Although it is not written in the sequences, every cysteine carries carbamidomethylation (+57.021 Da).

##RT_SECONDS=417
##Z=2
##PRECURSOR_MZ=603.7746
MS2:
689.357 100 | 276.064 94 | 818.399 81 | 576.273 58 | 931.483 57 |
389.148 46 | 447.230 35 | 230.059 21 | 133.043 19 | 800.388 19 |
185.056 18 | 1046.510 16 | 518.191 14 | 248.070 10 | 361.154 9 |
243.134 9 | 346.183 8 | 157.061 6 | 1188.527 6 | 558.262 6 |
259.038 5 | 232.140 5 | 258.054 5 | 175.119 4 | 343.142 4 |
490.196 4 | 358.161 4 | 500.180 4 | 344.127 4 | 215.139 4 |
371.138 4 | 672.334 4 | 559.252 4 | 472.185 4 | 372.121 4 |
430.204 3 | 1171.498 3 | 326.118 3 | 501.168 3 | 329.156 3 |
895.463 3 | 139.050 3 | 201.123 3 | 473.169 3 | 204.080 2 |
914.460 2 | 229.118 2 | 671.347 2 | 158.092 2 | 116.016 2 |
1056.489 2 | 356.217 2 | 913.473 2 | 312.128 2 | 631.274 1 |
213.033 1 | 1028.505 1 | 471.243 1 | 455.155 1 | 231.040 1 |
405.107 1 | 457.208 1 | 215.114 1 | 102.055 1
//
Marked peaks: y1 175.119, y2 232.140, y3 346.183, y4 447.230, y5 576.273, y6 689.357, y7 818.399, y8 931.483, y9 1046.510, b2 276.064, b3 389.148, b4 518.191, b5 631.274, y1-NH3 158.092, y2-NH3 215.114, y3-NH3 329.156, y4-NH3 430.204, y5-H2O 558.262, y5-NH3 559.252, y6-H2O 671.347, y6-NH3 672.334, y7-H2O 800.388, y8-H2O 913.473, y8-NH3 914.460, y9-H2O 1028.505, b2-H2O 258.054, b3-H2O 371.138, b4-H2O 500.180, a1 133.043, a2 248.070, a3 361.154, a4 490.196, int(DL-CO) 201.123, int(LE-CO) 215.139, int(DL) 229.118, int(LE) 243.134, int(LEL) 356.217, int(DLE) 358.161, int(DLEL) 471.243, imm(E) 102.055
Sequences that fit:
1. CDLELETNGR	near certain, 99%
Mods: only the fixed ones
Formula: C47H79N15O20S
Mass error: -0.0 ppm
Matched intensity: 86%
Neutral mass: 1205.535 Da
Order taken from the database: none

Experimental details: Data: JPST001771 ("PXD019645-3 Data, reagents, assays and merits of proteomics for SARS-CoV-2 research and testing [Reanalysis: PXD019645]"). Sample details: material: cells. The protease here was trypsin. MS instrument: Orbitrap Fusion Lumos.